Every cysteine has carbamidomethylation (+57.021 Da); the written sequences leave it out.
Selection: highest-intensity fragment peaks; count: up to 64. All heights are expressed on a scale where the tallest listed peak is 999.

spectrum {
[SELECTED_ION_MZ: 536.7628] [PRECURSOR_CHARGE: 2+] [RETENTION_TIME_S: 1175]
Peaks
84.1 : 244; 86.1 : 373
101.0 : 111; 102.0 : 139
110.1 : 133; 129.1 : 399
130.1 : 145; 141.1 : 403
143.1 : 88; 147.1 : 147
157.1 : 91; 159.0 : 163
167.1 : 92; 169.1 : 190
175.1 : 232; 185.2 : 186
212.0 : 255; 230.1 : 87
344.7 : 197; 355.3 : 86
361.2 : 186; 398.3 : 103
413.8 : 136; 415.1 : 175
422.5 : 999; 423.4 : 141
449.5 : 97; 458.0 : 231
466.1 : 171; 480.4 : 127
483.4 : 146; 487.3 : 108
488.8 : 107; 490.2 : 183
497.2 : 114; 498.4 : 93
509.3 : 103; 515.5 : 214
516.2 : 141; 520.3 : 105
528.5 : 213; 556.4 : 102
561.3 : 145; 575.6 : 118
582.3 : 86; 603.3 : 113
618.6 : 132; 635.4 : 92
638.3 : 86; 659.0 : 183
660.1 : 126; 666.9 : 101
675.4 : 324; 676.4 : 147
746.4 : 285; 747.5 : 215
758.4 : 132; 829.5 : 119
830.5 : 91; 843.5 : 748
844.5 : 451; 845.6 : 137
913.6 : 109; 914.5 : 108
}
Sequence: ASAPANAEWR
Estimated probability: 0.99
Formula: C46H69N15O15
Explained intensity: 39%
Backbone bonds with an ion: 7 of 9
Protein match: Transmembrane protein (TGME49_285210, S8GQS8)
Residues: 882-891
Neutral mass: 1071.511 Da
Order taken from the database: A1-A3
What each peak is: 175.1 (y1) | 361.2 (y2) | 490.2 (y3) | 561.3 (y4) | 675.4 (y5) | 746.4 (y6) | 843.5 (y7) | 422.5 (y7^2) | 230.1 (b3) | 398.3 (b5) | 157.1 (y1-H2O) | 141.1 (b2-H2O) | 212.0 (b3-H2O) | 676.4 (y5 iso1) | 844.5 (y7 iso1)

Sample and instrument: The sample derives from Toxoplasma gondii. The peptides come from proteins digested with trypsin. Instrument used: Orbitrap Eclipse. MS2 resolution: low (0.5 m/z tolerance).